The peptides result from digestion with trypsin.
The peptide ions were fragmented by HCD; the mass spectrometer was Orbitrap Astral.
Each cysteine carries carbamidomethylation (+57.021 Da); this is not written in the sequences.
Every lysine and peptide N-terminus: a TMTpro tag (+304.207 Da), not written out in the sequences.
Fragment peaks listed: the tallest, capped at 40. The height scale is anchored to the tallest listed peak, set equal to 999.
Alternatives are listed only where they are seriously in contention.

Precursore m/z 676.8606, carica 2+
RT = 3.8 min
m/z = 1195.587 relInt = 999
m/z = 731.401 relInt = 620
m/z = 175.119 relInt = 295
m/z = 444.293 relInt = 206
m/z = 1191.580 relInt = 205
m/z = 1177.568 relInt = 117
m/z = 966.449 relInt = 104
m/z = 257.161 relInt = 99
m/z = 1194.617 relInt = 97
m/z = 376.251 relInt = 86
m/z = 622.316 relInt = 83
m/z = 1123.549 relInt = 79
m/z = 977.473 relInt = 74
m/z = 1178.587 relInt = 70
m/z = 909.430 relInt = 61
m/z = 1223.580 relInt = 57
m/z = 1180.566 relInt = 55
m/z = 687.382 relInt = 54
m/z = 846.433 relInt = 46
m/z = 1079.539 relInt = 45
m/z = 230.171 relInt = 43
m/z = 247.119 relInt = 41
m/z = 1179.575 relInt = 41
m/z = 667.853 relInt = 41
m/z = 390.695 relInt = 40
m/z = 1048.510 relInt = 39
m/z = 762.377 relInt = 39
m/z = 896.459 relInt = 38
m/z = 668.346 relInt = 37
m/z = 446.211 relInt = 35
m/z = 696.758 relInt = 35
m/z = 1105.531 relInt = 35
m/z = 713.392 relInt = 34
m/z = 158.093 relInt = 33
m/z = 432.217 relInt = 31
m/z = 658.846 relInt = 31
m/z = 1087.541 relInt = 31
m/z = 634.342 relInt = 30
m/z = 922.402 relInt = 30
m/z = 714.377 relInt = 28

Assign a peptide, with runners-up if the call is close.
AMDGTEGLVR 99%

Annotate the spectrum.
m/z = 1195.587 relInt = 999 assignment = unknown
m/z = 731.401 relInt = 620 assignment = y7
m/z = 175.119 relInt = 295 assignment = y1
m/z = 444.293 relInt = 206 assignment = y4
m/z = 1191.580 relInt = 205 assignment = unknown
m/z = 1177.568 relInt = 117 assignment = unknown
m/z = 966.449 relInt = 104 assignment = b7
m/z = 257.161 relInt = 99 assignment = y2-NH3
m/z = 1194.617 relInt = 97 assignment = unknown
m/z = 376.251 relInt = 86 assignment = b1
m/z = 622.316 relInt = 83 assignment = b3
m/z = 1123.549 relInt = 79 assignment = unknown
m/z = 977.473 relInt = 74 assignment = y9
m/z = 1178.587 relInt = 70 assignment = b9
m/z = 909.430 relInt = 61 assignment = b6
m/z = 1223.580 relInt = 57 assignment = unknown
m/z = 1180.566 relInt = 55 assignment = unknown
m/z = 687.382 relInt = 54 assignment = unknown
m/z = 846.433 relInt = 46 assignment = y8
m/z = 1079.539 relInt = 45 assignment = b8
m/z = 230.171 relInt = 43 assignment = unknown
m/z = 247.119 relInt = 41 assignment = unknown
m/z = 1179.575 relInt = 41 assignment = unknown
m/z = 667.853 relInt = 41 assignment = parent-H2O^2
m/z = 390.695 relInt = 40 assignment = unknown
m/z = 1048.510 relInt = 39 assignment = unknown
m/z = 762.377 relInt = 39 assignment = b5-H2O
m/z = 896.459 relInt = 38 assignment = unknown
m/z = 668.346 relInt = 37 assignment = parent-NH3^2
m/z = 446.211 relInt = 35 assignment = unknown
m/z = 696.758 relInt = 35 assignment = unknown
m/z = 1105.531 relInt = 35 assignment = unknown
m/z = 713.392 relInt = 34 assignment = y7-H2O
m/z = 158.093 relInt = 33 assignment = y1-NH3
m/z = 432.217 relInt = 31 assignment = unknown
m/z = 658.846 relInt = 31 assignment = unknown
m/z = 1087.541 relInt = 31 assignment = unknown
m/z = 634.342 relInt = 30 assignment = unknown
m/z = 922.402 relInt = 30 assignment = unknown
m/z = 714.377 relInt = 28 assignment = y7-NH3

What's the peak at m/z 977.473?
Ion: y9. m/z: 977.473. Corresponds to the last 9 residues (MDGTEGLVR), charge 1+.

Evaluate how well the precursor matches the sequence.
Calc. m/z 676.8618, error -1.8 ppm.

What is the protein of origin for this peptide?
ATP synthase F(1) complex subunit beta, mitochondrial (ATP5F1B, P06576), residues 112 to 121.